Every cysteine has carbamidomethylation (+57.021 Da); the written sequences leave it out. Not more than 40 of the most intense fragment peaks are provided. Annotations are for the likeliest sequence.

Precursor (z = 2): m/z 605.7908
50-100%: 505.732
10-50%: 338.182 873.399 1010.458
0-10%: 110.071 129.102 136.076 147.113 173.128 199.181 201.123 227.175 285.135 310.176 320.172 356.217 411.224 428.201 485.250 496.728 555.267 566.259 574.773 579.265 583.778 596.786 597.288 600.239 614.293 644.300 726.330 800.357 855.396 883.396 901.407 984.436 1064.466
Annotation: 110.071 immonium H | 129.102 y1-18 | 136.076 immonium Y | 147.113 y1 | 173.128 a2 | 201.123 b2 | 285.135 int(HF) | 310.176 y2 | 320.172 b3-18 | 338.182 b3 | 411.224 y3 | 428.201 y7-18(2+) | 485.250 b4 | 496.728 y8-18(2+) | 505.732 y8(2+) | 555.267 y9(2+) | 596.786 precursor-18(2+) | 597.288 y5 | 614.293 b5 | 726.330 y6 | 800.357 b7 | 855.396 y7-18 | 873.399 y7 | 883.396 b8-18 | 901.407 b8 | 1010.458 y8 | 1064.466 b9
Assignment: TVHFEADTYK
Confidence: 99%
Chemical formula: C55H79N13O18
Theoretical neutral mass: 1209.5666 Da
Intensity explained: 92%
Backbone bonds with an ion: 8 of 9

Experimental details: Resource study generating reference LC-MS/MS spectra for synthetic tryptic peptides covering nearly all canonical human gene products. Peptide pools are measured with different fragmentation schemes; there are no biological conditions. Sample conditions: run type: standard. MS2 fragmentation method: HCD. No biological sample was used; the peptides were synthesised.